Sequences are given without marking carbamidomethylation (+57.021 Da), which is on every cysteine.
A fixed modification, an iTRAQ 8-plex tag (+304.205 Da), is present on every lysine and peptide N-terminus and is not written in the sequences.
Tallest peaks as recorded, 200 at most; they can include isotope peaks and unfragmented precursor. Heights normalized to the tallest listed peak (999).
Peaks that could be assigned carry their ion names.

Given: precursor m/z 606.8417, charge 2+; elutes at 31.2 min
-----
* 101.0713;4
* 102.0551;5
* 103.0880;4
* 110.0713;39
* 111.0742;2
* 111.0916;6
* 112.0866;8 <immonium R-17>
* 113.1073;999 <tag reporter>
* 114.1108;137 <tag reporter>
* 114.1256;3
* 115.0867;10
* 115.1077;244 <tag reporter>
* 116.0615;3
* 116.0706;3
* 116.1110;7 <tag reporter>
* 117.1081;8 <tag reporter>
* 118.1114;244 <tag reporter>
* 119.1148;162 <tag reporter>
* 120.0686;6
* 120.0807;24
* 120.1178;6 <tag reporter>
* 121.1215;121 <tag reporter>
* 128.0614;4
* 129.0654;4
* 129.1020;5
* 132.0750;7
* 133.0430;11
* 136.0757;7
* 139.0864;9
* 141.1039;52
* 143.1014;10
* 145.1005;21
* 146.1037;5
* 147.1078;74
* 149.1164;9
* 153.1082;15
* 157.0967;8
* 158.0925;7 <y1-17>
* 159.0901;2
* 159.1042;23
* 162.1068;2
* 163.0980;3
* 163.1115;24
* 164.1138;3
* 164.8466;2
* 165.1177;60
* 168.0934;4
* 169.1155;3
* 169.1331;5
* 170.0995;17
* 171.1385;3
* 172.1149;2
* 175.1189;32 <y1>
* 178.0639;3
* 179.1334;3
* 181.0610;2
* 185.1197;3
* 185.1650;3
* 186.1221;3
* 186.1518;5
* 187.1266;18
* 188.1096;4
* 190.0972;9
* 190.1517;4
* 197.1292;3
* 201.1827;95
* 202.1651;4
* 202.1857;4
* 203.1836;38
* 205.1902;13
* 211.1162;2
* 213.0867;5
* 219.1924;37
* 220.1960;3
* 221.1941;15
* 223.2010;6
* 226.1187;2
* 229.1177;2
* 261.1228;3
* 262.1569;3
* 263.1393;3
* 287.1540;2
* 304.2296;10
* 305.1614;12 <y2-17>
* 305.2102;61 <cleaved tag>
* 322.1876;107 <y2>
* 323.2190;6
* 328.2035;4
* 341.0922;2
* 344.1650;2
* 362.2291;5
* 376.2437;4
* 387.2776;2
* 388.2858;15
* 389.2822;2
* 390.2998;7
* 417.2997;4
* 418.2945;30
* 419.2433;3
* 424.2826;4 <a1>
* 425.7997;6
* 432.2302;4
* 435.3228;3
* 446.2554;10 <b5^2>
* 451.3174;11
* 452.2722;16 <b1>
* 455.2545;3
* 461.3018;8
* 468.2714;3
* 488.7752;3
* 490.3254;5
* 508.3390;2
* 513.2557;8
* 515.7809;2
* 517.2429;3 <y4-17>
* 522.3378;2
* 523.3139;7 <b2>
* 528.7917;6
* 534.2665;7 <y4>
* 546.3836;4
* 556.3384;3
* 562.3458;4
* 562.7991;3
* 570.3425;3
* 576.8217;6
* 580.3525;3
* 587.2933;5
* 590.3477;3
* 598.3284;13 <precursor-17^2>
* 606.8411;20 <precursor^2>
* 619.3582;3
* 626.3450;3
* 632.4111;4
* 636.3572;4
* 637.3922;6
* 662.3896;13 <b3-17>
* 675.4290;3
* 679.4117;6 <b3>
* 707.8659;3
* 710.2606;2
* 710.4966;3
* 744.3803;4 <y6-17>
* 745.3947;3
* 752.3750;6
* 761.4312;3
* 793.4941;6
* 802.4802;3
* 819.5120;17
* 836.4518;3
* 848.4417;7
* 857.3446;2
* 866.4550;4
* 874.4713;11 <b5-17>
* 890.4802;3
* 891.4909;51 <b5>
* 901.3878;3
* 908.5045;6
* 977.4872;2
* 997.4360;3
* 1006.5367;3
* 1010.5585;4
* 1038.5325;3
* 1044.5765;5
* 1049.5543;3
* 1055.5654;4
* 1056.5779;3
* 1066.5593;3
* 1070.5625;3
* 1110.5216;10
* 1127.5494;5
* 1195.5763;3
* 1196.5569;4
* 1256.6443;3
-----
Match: FARPDFR
Assignment confidence: 80%
Runners-up: none close
Measured neutral mass: 1211.669 Da

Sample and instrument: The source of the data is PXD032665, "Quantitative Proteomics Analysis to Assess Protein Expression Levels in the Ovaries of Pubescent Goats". The sample is from Capra hircus. Protease used: trypsin. Data were collected on Q Exactive HF.